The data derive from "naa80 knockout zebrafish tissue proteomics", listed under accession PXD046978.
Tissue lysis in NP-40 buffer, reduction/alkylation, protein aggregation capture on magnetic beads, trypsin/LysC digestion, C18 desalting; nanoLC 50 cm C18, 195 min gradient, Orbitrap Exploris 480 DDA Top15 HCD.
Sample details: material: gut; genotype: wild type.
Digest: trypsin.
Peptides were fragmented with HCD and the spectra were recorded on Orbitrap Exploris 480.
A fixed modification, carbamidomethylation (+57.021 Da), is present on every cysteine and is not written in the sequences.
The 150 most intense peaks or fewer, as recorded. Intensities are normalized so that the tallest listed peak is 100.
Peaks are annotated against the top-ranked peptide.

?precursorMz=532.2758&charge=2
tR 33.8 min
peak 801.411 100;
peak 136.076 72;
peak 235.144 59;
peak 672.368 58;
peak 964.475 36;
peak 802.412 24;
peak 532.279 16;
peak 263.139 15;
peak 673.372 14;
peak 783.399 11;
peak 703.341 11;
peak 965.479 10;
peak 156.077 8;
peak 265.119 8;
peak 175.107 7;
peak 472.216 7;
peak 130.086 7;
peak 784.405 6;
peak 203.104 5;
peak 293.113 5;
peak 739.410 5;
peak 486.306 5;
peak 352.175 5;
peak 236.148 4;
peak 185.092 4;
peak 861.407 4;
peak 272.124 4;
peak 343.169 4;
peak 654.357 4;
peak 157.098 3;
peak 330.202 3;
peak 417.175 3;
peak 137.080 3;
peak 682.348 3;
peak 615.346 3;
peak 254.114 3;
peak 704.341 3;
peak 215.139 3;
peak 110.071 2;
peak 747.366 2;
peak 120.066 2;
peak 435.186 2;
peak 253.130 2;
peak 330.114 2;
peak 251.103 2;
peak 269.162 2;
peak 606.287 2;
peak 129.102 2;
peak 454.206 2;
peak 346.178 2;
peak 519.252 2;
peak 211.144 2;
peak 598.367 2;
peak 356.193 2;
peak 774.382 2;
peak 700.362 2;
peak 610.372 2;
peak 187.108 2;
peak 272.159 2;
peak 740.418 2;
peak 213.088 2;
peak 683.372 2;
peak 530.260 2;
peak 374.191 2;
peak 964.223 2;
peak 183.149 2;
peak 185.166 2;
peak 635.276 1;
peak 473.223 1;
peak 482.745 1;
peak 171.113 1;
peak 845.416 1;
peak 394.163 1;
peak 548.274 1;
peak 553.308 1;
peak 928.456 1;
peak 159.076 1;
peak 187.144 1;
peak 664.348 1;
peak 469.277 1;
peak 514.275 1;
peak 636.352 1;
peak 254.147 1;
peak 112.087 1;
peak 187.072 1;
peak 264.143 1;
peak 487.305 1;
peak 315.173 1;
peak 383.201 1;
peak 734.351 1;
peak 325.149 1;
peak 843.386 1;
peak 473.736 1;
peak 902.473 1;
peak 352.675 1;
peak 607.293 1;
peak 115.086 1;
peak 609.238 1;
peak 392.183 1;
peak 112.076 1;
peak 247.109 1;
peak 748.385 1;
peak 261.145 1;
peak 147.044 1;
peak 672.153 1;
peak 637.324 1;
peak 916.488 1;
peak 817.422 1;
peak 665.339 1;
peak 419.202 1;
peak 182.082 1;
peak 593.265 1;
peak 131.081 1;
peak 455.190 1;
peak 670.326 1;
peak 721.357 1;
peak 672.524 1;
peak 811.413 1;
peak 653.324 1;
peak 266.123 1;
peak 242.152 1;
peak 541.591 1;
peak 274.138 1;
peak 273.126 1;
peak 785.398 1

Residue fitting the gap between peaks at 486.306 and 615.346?
Subtraction gives 129.040, which matches the residue mass of glutamate (E) (129.043).

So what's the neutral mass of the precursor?
Take the m/z, subtract 1.00728, multiply what remains by 2, and you get 1062.537 Da.

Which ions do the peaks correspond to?
- y1 +T, 120.07
- y3 +PL, 330.20
- y4 +R, 486.31
- y5 +E, 615.35
- y6 +G, 672.37
- y7 +E, 801.41
- y8 +Y, 964.48
- y8^2+, 482.75
- b2 +VY, 263.14
- b3 +E, 392.18
- b6 +GER, 734.35
- y2-H2O, 215.14
- y4-NH3, 469.28
- y6-H2O, 654.36
- y7-H2O, 783.40
- y8-H2O^2+, 473.74
- a2, 235.14
- p^2+, 532.28
- internal EG-CO, 159.08
- internal PL-CO, 183.15
- internal EG, 187.07
- internal PL, 211.14
- internal YE-CO, 265.12
- internal YE, 293.11
- internal EGER, 472.22
- imm. R-NH3, 112.09
- imm. Y, 136.08
- imm. Y iso1, 137.08
- a2 iso1, 236.15
- b2 iso1, 264.14
- internal YE-CO iso1, 266.12
- internal EGER iso1, 473.22
- y4 iso1, 487.31
- y6 iso1, 673.37
- y7-H2O iso1, 784.41
- y7 iso1, 802.41
- y8 iso1, 965.48

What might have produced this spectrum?
VYEGERPLT
Confidence in the match: almost certain
Lower-ranked matches: none

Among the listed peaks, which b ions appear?
b2, b3 and b6.